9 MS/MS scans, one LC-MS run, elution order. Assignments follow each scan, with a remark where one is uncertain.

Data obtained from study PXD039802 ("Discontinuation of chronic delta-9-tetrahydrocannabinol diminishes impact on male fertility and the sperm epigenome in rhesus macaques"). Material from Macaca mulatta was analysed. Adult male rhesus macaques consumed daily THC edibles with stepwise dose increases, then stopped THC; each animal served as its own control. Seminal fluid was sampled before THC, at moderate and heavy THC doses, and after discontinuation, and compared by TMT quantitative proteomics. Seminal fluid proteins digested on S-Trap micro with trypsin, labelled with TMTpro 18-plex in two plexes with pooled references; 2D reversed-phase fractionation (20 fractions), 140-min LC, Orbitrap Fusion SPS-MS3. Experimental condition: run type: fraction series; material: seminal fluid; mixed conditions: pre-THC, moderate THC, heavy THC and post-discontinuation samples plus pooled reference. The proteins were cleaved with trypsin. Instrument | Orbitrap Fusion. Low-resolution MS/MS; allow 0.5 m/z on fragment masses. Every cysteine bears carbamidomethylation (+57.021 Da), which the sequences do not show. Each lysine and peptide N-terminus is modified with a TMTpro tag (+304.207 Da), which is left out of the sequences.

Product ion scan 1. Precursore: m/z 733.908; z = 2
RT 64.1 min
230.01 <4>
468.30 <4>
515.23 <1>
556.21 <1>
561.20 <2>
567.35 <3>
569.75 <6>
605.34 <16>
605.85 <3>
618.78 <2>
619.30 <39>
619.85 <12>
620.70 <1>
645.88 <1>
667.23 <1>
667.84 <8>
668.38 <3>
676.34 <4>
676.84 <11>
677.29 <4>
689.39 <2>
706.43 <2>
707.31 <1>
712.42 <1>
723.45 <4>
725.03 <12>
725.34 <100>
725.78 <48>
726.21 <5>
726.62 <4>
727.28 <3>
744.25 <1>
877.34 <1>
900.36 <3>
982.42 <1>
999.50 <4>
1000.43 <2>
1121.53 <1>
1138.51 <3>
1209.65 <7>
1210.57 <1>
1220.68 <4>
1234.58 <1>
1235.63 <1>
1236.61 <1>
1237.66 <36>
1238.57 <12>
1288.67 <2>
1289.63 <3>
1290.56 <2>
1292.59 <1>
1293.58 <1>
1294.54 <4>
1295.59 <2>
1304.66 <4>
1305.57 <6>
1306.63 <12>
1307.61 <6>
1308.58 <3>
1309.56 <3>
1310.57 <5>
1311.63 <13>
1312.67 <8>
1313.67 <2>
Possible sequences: {"YVRPGGGFVPN": "secure"}
Labelled peaks:
230.01 <4> [y2]
468.30 <4> [b1]
515.23 <1> [unassigned]
556.21 <1> [unassigned]
561.20 <2> [unassigned]
567.35 <3> [b2]
569.75 <6> [unassigned]
605.34 <16> [unassigned]
605.85 <3> [unassigned]
618.78 <2> [unassigned]
619.30 <39> [b9^2]
619.85 <12> [unassigned]
620.70 <1> [unassigned]
645.88 <1> [unassigned]
667.23 <1> [unassigned]
667.84 <8> [unassigned]
668.38 <3> [unassigned]
676.34 <4> [unassigned]
676.84 <11> [unassigned]
677.29 <4> [unassigned]
689.39 <2> [unassigned]
706.43 <2> [unassigned]
707.31 <1> [unassigned]
712.42 <1> [unassigned]
723.45 <4> [b3]
725.03 <12> [unassigned]
725.34 <100> [parent-H2O^2]
725.78 <48> [parent-NH3^2]
726.21 <5> [unassigned]
726.62 <4> [unassigned]
727.28 <3> [unassigned]
744.25 <1> [unassigned]
877.34 <1> [unassigned]
900.36 <3> [y9]
982.42 <1> [unassigned]
999.50 <4> [y10]
1000.43 <2> [y10 13C]
1121.53 <1> [unassigned]
1138.51 <3> [b8]
1209.65 <7> [a9]
1210.57 <1> [unassigned]
1220.68 <4> [b9-NH3]
1234.58 <1> [unassigned]
1235.63 <1> [unassigned]
1236.61 <1> [unassigned]
1237.66 <36> [b9]
1238.57 <12> [b9 13C]
1288.67 <2> [unassigned]
1289.63 <3> [unassigned]
1290.56 <2> [unassigned]
1292.59 <1> [unassigned]
1293.58 <1> [unassigned]
1294.54 <4> [unassigned]
1295.59 <2> [unassigned]
1304.66 <4> [unassigned]
1305.57 <6> [unassigned]
1306.63 <12> [a10]
1307.61 <6> [unassigned]
1308.58 <3> [unassigned]
1309.56 <3> [unassigned]
1310.57 <5> [unassigned]
1311.63 <13> [unassigned]
1312.67 <8> [unassigned]
1313.67 <2> [unassigned]

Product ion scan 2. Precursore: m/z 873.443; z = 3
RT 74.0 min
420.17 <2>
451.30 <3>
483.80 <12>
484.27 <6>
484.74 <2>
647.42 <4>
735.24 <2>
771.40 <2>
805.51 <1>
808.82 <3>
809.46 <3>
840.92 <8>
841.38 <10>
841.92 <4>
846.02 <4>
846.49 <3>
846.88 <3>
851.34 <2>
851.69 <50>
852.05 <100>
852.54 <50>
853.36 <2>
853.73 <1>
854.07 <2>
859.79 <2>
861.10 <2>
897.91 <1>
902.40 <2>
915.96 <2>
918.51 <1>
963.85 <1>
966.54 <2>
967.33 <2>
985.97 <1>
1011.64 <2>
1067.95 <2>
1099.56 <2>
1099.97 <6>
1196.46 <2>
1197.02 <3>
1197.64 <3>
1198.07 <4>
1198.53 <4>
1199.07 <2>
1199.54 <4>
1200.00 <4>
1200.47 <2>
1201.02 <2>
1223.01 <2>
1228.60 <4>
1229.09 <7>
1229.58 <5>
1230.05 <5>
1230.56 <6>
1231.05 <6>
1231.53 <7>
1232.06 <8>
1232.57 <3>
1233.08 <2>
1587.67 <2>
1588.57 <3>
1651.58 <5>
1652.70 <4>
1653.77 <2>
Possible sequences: {"DM[Oxidation]GFQYSCINDYRPVK picked at isotope +1": "uncertain"}
Labelled peaks:
420.17 <2> [b1]
451.30 <3> [y1]
483.80 <12> [y5^2]
484.27 <6> [unassigned]
484.74 <2> [unassigned]
647.42 <4> [y3]
735.24 <2> [unassigned]
771.40 <2> [b4]
805.51 <1> [unassigned]
808.82 <3> [unassigned]
809.46 <3> [unassigned]
840.92 <8> [unassigned]
841.38 <10> [unassigned]
841.92 <4> [unassigned]
846.02 <4> [unassigned]
846.49 <3> [unassigned]
846.88 <3> [unassigned]
851.34 <2> [unassigned]
851.69 <50> [unassigned]
852.05 <100> [unassigned]
852.54 <50> [unassigned]
853.36 <2> [unassigned]
853.73 <1> [unassigned]
854.07 <2> [unassigned]
859.79 <2> [unassigned]
861.10 <2> [unassigned]
897.91 <1> [unassigned]
902.40 <2> [unassigned]
915.96 <2> [unassigned]
918.51 <1> [unassigned]
963.85 <1> [unassigned]
966.54 <2> [y5]
967.33 <2> [unassigned]
985.97 <1> [unassigned]
1011.64 <2> [unassigned]
1067.95 <2> [unassigned]
1099.56 <2> [unassigned]
1099.97 <6> [unassigned]
1196.46 <2> [unassigned]
1197.02 <3> [unassigned]
1197.64 <3> [unassigned]
1198.07 <4> [unassigned]
1198.53 <4> [unassigned]
1199.07 <2> [unassigned]
1199.54 <4> [unassigned]
1200.00 <4> [unassigned]
1200.47 <2> [unassigned]
1201.02 <2> [unassigned]
1223.01 <2> [unassigned]
1228.60 <4> [unassigned]
1229.09 <7> [unassigned]
1229.58 <5> [unassigned]
1230.05 <5> [unassigned]
1230.56 <6> [unassigned]
1231.05 <6> [unassigned]
1231.53 <7> [unassigned]
1232.06 <8> [unassigned]
1232.57 <3> [unassigned]
1233.08 <2> [unassigned]
1587.67 <2> [unassigned]
1588.57 <3> [unassigned]
1651.58 <5> [b11]
1652.70 <4> [b11 13C]
1653.77 <2> [unassigned]

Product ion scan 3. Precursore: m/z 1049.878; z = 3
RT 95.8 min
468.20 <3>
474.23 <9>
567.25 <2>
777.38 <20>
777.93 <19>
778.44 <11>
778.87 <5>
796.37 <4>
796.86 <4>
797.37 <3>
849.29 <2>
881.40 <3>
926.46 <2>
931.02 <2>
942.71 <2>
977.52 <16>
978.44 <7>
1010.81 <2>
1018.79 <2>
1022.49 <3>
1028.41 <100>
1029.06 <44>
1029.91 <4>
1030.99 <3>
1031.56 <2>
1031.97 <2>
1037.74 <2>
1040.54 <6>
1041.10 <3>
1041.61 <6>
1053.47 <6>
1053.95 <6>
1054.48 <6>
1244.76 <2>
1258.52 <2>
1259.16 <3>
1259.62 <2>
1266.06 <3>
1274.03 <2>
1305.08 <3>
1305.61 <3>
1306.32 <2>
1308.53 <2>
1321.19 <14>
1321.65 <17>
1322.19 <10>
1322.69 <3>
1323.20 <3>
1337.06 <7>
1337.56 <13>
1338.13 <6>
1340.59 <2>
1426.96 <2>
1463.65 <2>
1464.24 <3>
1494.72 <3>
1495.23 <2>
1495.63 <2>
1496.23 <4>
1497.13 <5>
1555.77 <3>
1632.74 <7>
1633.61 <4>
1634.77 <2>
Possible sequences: {"YVM[Oxidation]IVDPAISISGPAGSYRPYDEGLR picked at isotope +1": "favoured"}
Labelled peaks:
468.20 <3> [b1]
474.23 <9> [y4]
567.25 <2> [b2]
777.38 <20> [unassigned]
777.93 <19> [unassigned]
778.44 <11> [unassigned]
778.87 <5> [unassigned]
796.37 <4> [unassigned]
796.86 <4> [unassigned]
797.37 <3> [unassigned]
849.29 <2> [y7]
881.40 <3> [unassigned]
926.46 <2> [b5]
931.02 <2> [unassigned]
942.71 <2> [unassigned]
977.52 <16> [unassigned]
978.44 <7> [unassigned]
1010.81 <2> [unassigned]
1018.79 <2> [unassigned]
1022.49 <3> [unassigned]
1028.41 <100> [unassigned]
1029.06 <44> [unassigned]
1029.91 <4> [unassigned]
1030.99 <3> [unassigned]
1031.56 <2> [unassigned]
1031.97 <2> [unassigned]
1037.74 <2> [unassigned]
1040.54 <6> [unassigned]
1041.10 <3> [unassigned]
1041.61 <6> [unassigned]
1053.47 <6> [y20^2]
1053.95 <6> [unassigned]
1054.48 <6> [unassigned]
1244.76 <2> [unassigned]
1258.52 <2> [unassigned]
1259.16 <3> [unassigned]
1259.62 <2> [unassigned]
1266.06 <3> [unassigned]
1274.03 <2> [unassigned]
1305.08 <3> [unassigned]
1305.61 <3> [unassigned]
1306.32 <2> [unassigned]
1308.53 <2> [unassigned]
1321.19 <14> [unassigned]
1321.65 <17> [unassigned]
1322.19 <10> [unassigned]
1322.69 <3> [unassigned]
1323.20 <3> [unassigned]
1337.06 <7> [unassigned]
1337.56 <13> [b22^2]
1338.13 <6> [unassigned]
1340.59 <2> [unassigned]
1426.96 <2> [unassigned]
1463.65 <2> [unassigned]
1464.24 <3> [unassigned]
1494.72 <3> [unassigned]
1495.23 <2> [unassigned]
1495.63 <2> [unassigned]
1496.23 <4> [unassigned]
1497.13 <5> [unassigned]
1555.77 <3> [unassigned]
1632.74 <7> [unassigned]
1633.61 <4> [unassigned]
1634.77 <2> [unassigned]

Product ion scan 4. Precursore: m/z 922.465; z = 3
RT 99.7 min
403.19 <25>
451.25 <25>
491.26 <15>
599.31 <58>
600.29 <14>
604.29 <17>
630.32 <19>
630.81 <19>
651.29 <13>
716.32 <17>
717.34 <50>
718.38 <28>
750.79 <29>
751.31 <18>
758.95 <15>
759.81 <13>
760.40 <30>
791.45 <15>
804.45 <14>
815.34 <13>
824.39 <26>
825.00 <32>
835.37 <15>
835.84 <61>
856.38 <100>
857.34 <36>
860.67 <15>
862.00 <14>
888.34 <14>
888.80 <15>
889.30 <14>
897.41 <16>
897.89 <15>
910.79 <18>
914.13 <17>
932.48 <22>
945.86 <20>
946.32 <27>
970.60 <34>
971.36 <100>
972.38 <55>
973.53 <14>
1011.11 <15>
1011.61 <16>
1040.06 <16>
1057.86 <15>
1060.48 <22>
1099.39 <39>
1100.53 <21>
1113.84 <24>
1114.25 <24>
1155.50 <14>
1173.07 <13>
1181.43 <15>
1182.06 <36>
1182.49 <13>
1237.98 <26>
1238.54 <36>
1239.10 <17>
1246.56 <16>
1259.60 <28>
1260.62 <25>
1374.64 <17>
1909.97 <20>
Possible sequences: {"WLLSQQQADGSFQDPCPVLDR picked at isotope +1": "secure"}
Labelled peaks:
403.19 <25> [y3]
451.25 <25> [unassigned]
491.26 <15> [b1]
599.31 <58> [y5]
600.29 <14> [y5 13C]
604.29 <17> [b2]
630.32 <19> [b8^2]
630.81 <19> [unassigned]
651.29 <13> [unassigned]
716.32 <17> [b10^2]
717.34 <50> [b3]
718.38 <28> [b3 13C]
750.79 <29> [b11-H2O^2]
751.31 <18> [unassigned]
758.95 <15> [unassigned]
759.81 <13> [unassigned]
760.40 <30> [unassigned]
791.45 <15> [unassigned]
804.45 <14> [b4]
815.34 <13> [unassigned]
824.39 <26> [b12-H2O^2]
825.00 <32> [unassigned]
835.37 <15> [unassigned]
835.84 <61> [unassigned]
856.38 <100> [y7]
857.34 <36> [y7 13C]
860.67 <15> [unassigned]
862.00 <14> [unassigned]
888.34 <14> [b13-H2O^2]
888.80 <15> [unassigned]
889.30 <14> [unassigned]
897.41 <16> [b13^2]
897.89 <15> [unassigned]
910.79 <18> [unassigned]
914.13 <17> [unassigned]
932.48 <22> [b5]
945.86 <20> [b14-H2O^2]
946.32 <27> [unassigned]
970.60 <34> [unassigned]
971.36 <100> [y8]
972.38 <55> [y8 13C]
973.53 <14> [unassigned]
1011.11 <15> [unassigned]
1011.61 <16> [unassigned]
1040.06 <16> [unassigned]
1057.86 <15> [unassigned]
1060.48 <22> [b6]
1099.39 <39> [y9]
1100.53 <21> [y9 13C]
1113.84 <24> [unassigned]
1114.25 <24> [unassigned]
1155.50 <14> [unassigned]
1173.07 <13> [unassigned]
1181.43 <15> [unassigned]
1182.06 <36> [b18^2]
1182.49 <13> [unassigned]
1237.98 <26> [unassigned]
1238.54 <36> [b19^2]
1239.10 <17> [unassigned]
1246.56 <16> [y10]
1259.60 <28> [b8]
1260.62 <25> [b8 13C]
1374.64 <17> [b9]
1909.97 <20> [unassigned]

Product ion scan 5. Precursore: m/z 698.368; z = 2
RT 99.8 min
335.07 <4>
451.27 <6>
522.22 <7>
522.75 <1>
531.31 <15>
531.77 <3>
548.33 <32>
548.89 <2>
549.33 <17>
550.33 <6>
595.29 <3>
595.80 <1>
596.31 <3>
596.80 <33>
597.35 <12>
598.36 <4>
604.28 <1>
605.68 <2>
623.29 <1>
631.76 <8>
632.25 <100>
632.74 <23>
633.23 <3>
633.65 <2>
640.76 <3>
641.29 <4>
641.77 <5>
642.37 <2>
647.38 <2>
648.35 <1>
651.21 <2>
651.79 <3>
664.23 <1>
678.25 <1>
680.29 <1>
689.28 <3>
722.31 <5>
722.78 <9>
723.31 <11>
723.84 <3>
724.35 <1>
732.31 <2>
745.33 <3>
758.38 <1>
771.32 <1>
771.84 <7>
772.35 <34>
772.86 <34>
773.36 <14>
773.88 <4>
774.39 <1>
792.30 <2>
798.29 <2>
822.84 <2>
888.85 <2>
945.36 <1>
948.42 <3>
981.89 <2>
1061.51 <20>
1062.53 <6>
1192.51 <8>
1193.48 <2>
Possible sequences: {"WIQDTIMAN": "probable"}
Labelled peaks:
335.07 <4> [y3]
451.27 <6> [unassigned]
522.22 <7> [unassigned]
522.75 <1> [unassigned]
531.31 <15> [y5-H2O]
531.77 <3> [unassigned]
548.33 <32> [unassigned]
548.89 <2> [unassigned]
549.33 <17> [unassigned]
550.33 <6> [unassigned]
595.29 <3> [unassigned]
595.80 <1> [unassigned]
596.31 <3> [unassigned]
596.80 <33> [unassigned]
597.35 <12> [unassigned]
598.36 <4> [unassigned]
604.28 <1> [unassigned]
605.68 <2> [unassigned]
623.29 <1> [unassigned]
631.76 <8> [unassigned]
632.25 <100> [unassigned]
632.74 <23> [unassigned]
633.23 <3> [unassigned]
633.65 <2> [unassigned]
640.76 <3> [unassigned]
641.29 <4> [unassigned]
641.77 <5> [unassigned]
642.37 <2> [unassigned]
647.38 <2> [unassigned]
648.35 <1> [unassigned]
651.21 <2> [unassigned]
651.79 <3> [unassigned]
664.23 <1> [unassigned]
678.25 <1> [unassigned]
680.29 <1> [unassigned]
689.28 <3> [parent-H2O^2]
722.31 <5> [unassigned]
722.78 <9> [unassigned]
723.31 <11> [unassigned]
723.84 <3> [unassigned]
724.35 <1> [unassigned]
732.31 <2> [b3]
745.33 <3> [unassigned]
758.38 <1> [unassigned]
771.32 <1> [unassigned]
771.84 <7> [unassigned]
772.35 <34> [unassigned]
772.86 <34> [unassigned]
773.36 <14> [unassigned]
773.88 <4> [unassigned]
774.39 <1> [unassigned]
792.30 <2> [unassigned]
798.29 <2> [unassigned]
822.84 <2> [unassigned]
888.85 <2> [unassigned]
945.36 <1> [unassigned]
948.42 <3> [b5]
981.89 <2> [unassigned]
1061.51 <20> [b6]
1062.53 <6> [b6 13C]
1192.51 <8> [b7]
1193.48 <2> [b7 13C]

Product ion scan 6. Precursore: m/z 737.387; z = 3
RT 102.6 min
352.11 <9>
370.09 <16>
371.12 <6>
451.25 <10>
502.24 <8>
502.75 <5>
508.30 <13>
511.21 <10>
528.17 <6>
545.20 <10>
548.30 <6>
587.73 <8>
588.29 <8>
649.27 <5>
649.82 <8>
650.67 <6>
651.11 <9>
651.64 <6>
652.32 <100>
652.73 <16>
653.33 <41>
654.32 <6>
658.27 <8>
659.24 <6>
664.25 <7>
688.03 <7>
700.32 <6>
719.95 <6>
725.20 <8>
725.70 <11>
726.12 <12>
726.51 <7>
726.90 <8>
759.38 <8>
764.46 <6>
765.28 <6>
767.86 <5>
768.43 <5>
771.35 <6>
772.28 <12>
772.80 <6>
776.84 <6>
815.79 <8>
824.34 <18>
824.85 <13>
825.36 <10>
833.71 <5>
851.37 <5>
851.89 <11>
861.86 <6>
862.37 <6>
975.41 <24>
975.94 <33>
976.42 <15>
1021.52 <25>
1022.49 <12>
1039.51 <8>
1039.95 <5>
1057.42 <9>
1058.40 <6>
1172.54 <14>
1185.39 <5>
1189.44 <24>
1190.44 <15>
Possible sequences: {"TFVPGSQPGEFTLGNIQN": "probable"}
Labelled peaks:
352.11 <9> [unassigned]
370.09 <16> [unassigned]
371.12 <6> [unassigned]
451.25 <10> [unassigned]
502.24 <8> [unassigned]
502.75 <5> [unassigned]
508.30 <13> [unassigned]
511.21 <10> [b7^2]
528.17 <6> [y5-NH3]
545.20 <10> [y5]
548.30 <6> [unassigned]
587.73 <8> [unassigned]
588.29 <8> [b9^2]
649.27 <5> [unassigned]
649.82 <8> [unassigned]
650.67 <6> [unassigned]
651.11 <9> [unassigned]
651.64 <6> [unassigned]
652.32 <100> [b3]
652.73 <16> [b10^2]
653.33 <41> [unassigned]
654.32 <6> [unassigned]
658.27 <8> [y6]
659.24 <6> [unassigned]
664.25 <7> [unassigned]
688.03 <7> [unassigned]
700.32 <6> [unassigned]
719.95 <6> [unassigned]
725.20 <8> [unassigned]
725.70 <11> [unassigned]
726.12 <12> [unassigned]
726.51 <7> [unassigned]
726.90 <8> [unassigned]
759.38 <8> [y7]
764.46 <6> [unassigned]
765.28 <6> [unassigned]
767.86 <5> [b12-H2O^2]
768.43 <5> [unassigned]
771.35 <6> [unassigned]
772.28 <12> [unassigned]
772.80 <6> [unassigned]
776.84 <6> [b12^2]
815.79 <8> [unassigned]
824.34 <18> [b13-H2O^2]
824.85 <13> [unassigned]
825.36 <10> [unassigned]
833.71 <5> [unassigned]
851.37 <5> [unassigned]
851.89 <11> [unassigned]
861.86 <6> [b14^2]
862.37 <6> [unassigned]
975.41 <24> [unassigned]
975.94 <33> [b16^2]
976.42 <15> [unassigned]
1021.52 <25> [b7]
1022.49 <12> [b7 13C]
1039.51 <8> [b17^2]
1039.95 <5> [unassigned]
1057.42 <9> [unassigned]
1058.40 <6> [unassigned]
1172.54 <14> [y11-NH3]
1185.39 <5> [unassigned]
1189.44 <24> [y11]
1190.44 <15> [y11 13C]

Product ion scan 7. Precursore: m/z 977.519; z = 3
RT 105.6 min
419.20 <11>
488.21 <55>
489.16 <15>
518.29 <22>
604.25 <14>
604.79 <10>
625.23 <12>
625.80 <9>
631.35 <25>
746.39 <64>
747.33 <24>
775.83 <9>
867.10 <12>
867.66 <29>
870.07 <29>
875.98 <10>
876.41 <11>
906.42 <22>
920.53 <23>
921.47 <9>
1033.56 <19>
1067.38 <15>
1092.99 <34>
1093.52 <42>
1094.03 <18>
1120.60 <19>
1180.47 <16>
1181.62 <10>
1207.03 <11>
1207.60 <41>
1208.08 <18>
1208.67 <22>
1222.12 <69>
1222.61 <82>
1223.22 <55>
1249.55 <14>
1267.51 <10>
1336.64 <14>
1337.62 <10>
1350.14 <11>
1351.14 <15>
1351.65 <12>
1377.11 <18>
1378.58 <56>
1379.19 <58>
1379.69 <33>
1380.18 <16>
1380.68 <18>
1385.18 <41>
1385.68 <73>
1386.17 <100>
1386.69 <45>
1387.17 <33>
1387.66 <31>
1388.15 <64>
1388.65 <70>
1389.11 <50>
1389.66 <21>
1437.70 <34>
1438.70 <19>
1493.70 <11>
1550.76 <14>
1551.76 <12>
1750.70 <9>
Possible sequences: unassigned

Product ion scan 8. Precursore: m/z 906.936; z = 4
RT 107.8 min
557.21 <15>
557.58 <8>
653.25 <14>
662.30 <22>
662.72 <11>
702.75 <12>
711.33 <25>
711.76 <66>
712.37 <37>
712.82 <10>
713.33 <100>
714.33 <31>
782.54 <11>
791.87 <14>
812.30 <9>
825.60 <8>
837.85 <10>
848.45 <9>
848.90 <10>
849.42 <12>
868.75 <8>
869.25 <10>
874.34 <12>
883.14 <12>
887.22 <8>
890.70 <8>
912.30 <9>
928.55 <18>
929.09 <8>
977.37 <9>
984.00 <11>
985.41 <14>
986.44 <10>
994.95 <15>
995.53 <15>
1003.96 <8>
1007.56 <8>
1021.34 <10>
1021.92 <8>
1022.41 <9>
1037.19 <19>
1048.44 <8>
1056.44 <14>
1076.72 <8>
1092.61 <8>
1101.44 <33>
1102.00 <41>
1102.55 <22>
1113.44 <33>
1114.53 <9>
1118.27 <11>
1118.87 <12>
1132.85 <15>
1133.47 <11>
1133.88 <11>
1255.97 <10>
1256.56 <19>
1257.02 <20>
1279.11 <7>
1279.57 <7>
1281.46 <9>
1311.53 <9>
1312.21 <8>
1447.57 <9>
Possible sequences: {"STCSGDSGGPLVCDGVLQGITSWGSQPCALPR picked at isotope +1": "uncertain", "STCSGDSGGPLVCDGVLQ[Deamidated]GITSWGSQPCALPR": "outside chance"}
A deamidated peptide is hard to tell from a heavier isotope of the unmodified one.
Labelled peaks, assuming the first:
557.21 <15> [unassigned]
557.58 <8> [unassigned]
653.25 <14> [b3]
662.30 <22> [unassigned]
662.72 <11> [unassigned]
702.75 <12> [unassigned]
711.33 <25> [unassigned]
711.76 <66> [b12^2]
712.37 <37> [unassigned]
712.82 <10> [unassigned]
713.33 <100> [y6]
714.33 <31> [y6 13C]
782.54 <11> [unassigned]
791.87 <14> [unassigned]
812.30 <9> [unassigned]
825.60 <8> [unassigned]
837.85 <10> [unassigned]
848.45 <9> [unassigned]
848.90 <10> [unassigned]
849.42 <12> [unassigned]
868.75 <8> [unassigned]
869.25 <10> [unassigned]
874.34 <12> [unassigned]
883.14 <12> [unassigned]
887.22 <8> [unassigned]
890.70 <8> [unassigned]
912.30 <9> [b6]
928.55 <18> [y8]
929.09 <8> [unassigned]
977.37 <9> [unassigned]
984.00 <11> [b17^2]
985.41 <14> [y9]
986.44 <10> [y9 13C]
994.95 <15> [unassigned]
995.53 <15> [unassigned]
1003.96 <8> [unassigned]
1007.56 <8> [unassigned]
1021.34 <10> [unassigned]
1021.92 <8> [unassigned]
1022.41 <9> [unassigned]
1037.19 <19> [unassigned]
1048.44 <8> [b18^2]
1056.44 <14> [b8]
1076.72 <8> [b19^2]
1092.61 <8> [y20-H2O^2]
1101.44 <33> [unassigned]
1102.00 <41> [y20^2]
1102.55 <22> [unassigned]
1113.44 <33> [b9]
1114.53 <9> [b9 13C]
1118.27 <11> [unassigned]
1118.87 <12> [unassigned]
1132.85 <15> [unassigned]
1133.47 <11> [b20^2]
1133.88 <11> [unassigned]
1255.97 <10> [unassigned]
1256.56 <19> [y23^2]
1257.02 <20> [unassigned]
1279.11 <7> [unassigned]
1279.57 <7> [unassigned]
1281.46 <9> [unassigned]
1311.53 <9> [unassigned]
1312.21 <8> [unassigned]
1447.57 <9> [unassigned]

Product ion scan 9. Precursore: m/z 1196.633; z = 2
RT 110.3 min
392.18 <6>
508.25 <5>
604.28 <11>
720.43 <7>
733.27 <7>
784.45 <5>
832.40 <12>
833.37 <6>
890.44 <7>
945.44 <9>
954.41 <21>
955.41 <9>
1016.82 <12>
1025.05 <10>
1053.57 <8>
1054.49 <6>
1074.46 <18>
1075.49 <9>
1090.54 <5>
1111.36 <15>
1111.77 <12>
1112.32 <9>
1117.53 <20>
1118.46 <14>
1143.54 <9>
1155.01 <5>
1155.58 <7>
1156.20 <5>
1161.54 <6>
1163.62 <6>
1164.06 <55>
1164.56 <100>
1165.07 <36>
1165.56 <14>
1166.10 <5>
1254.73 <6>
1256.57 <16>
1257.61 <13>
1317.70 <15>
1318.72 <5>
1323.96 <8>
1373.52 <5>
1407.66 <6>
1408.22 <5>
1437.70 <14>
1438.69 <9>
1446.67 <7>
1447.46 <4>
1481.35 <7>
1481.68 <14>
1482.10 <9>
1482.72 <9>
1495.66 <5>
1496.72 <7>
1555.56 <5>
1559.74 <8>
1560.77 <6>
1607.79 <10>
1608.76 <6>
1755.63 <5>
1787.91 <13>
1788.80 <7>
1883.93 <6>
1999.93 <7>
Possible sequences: {"SPDEVLESIYGLM[Oxidation]EGK picked at isotope +1": "secure"}
Labelled peaks:
392.18 <6> [b1]
508.25 <5> [y2]
604.28 <11> [b3]
720.43 <7> [unassigned]
733.27 <7> [b4]
784.45 <5> [y4]
832.40 <12> [b5]
833.37 <6> [b5 13C]
890.44 <7> [unassigned]
945.44 <9> [b6]
954.41 <21> [y6]
955.41 <9> [y6 13C]
1016.82 <12> [unassigned]
1025.05 <10> [unassigned]
1053.57 <8> [unassigned]
1054.49 <6> [unassigned]
1074.46 <18> [b7]
1075.49 <9> [b7 13C]
1090.54 <5> [unassigned]
1111.36 <15> [unassigned]
1111.77 <12> [unassigned]
1112.32 <9> [unassigned]
1117.53 <20> [y7]
1118.46 <14> [y7 13C]
1143.54 <9> [b8-H2O]
1155.01 <5> [unassigned]
1155.58 <7> [unassigned]
1156.20 <5> [unassigned]
1161.54 <6> [b8]
1163.62 <6> [unassigned]
1164.06 <55> [unassigned]
1164.56 <100> [unassigned]
1165.07 <36> [unassigned]
1165.56 <14> [unassigned]
1166.10 <5> [unassigned]
1254.73 <6> [unassigned]
1256.57 <16> [b9-H2O]
1257.61 <13> [b9-H2O 13C]
1317.70 <15> [y9]
1318.72 <5> [y9 13C]
1323.96 <8> [unassigned]
1373.52 <5> [unassigned]
1407.66 <6> [unassigned]
1408.22 <5> [unassigned]
1437.70 <14> [b10]
1438.69 <9> [b10 13C]
1446.67 <7> [y10]
1447.46 <4> [unassigned]
1481.35 <7> [unassigned]
1481.68 <14> [unassigned]
1482.10 <9> [unassigned]
1482.72 <9> [unassigned]
1495.66 <5> [unassigned]
1496.72 <7> [unassigned]
1555.56 <5> [unassigned]
1559.74 <8> [y11]
1560.77 <6> [y11 13C]
1607.79 <10> [b12]
1608.76 <6> [b12 13C]
1755.63 <5> [unassigned]
1787.91 <13> [y13]
1788.80 <7> [y13 13C]
1883.93 <6> [b14]
1999.93 <7> [y15]